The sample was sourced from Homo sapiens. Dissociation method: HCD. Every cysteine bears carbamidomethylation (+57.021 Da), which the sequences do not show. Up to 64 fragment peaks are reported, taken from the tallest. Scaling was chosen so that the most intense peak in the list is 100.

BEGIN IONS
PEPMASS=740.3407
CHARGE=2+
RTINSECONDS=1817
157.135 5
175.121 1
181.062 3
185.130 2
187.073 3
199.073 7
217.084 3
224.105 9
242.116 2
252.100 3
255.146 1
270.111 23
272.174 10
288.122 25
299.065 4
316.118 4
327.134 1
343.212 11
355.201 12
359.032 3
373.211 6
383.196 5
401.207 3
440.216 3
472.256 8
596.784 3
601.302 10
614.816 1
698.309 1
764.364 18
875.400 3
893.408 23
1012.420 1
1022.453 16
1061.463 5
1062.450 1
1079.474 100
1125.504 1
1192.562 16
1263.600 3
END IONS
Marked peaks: y1 at 175.121 | y2 at 272.174 | y3 at 343.212 | y4 at 472.256 | y5 at 601.302 | y6 at 764.364 | y7 at 893.408 | y8 at 1022.453 | y9 at 1079.474 | y10 at 1192.562 | y10^2 at 596.784 | y11 at 1263.600 | b2 at 217.084 | b3 at 288.122 | b4 at 401.207 | y2-NH3 at 255.146 | y7-H2O at 875.400 | y9-H2O at 1061.463 | y9-NH3 at 1062.450 | b2-H2O at 199.073 | b3-H2O at 270.111 | b4-H2O at 383.196 | b5-H2O at 440.216 | b7-H2O at 698.309 | a4 at 373.211 | AI-CO internal at 157.135 | AI internal at 185.130 | GE internal at 187.073 | GEE internal at 316.118
Assignment: ESAIGEEYEEAPR (confident, 99%)
Mods: none; Molecular formula: C62H94N16O26; Calculated monoisotopic mass: 1478.6525 Da; Neutral mass: 1478.667 Da